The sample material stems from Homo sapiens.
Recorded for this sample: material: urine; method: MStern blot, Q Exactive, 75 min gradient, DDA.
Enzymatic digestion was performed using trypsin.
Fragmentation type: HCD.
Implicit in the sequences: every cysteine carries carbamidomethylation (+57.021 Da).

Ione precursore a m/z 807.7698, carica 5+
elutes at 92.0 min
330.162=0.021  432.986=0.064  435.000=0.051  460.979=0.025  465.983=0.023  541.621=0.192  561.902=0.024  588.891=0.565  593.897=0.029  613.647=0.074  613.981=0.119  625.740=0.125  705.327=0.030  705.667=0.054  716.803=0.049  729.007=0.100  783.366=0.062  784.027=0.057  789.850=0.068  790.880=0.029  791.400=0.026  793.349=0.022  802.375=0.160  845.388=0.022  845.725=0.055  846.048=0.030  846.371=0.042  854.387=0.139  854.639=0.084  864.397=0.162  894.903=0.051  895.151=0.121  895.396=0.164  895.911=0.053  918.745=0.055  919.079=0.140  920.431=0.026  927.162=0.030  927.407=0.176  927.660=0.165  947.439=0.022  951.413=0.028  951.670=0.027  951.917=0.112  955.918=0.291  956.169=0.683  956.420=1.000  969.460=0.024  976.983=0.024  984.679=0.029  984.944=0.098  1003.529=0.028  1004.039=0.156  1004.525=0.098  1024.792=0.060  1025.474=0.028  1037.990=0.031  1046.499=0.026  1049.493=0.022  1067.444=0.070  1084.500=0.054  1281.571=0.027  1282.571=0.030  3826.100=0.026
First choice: TLDEYWRSTEYGEGYACDTDLRGWYRFVGQGGAR (0.90)
Modified residues: only the fixed ones
Chemical formula: C178H252N50O57S
Mass error: +1.2 ppm
Share of listed intensity explained: 22%
Bond coverage: 11 of 33
Protein's organism: Homo sapiens
Neutral mass: 4033.813 Da
Fragment ions: 541.621 y14^3; 864.397 y23^3; 802.375 y21^3; 919.079 y24^3 13C; 613.981 y16^3 13C; 729.007 y19^3; 613.647 y16^3; 783.366 y20^3; 918.745 y24^3; 845.725 y22^3 13C; 705.667 y18^3 13C; 1084.500 y19-17^2; 1282.571 b10 13C; 705.327 y18^3; 1281.571 b10; 791.400 y8; 845.388 y22^3; 947.439 b7-17; 330.162 b3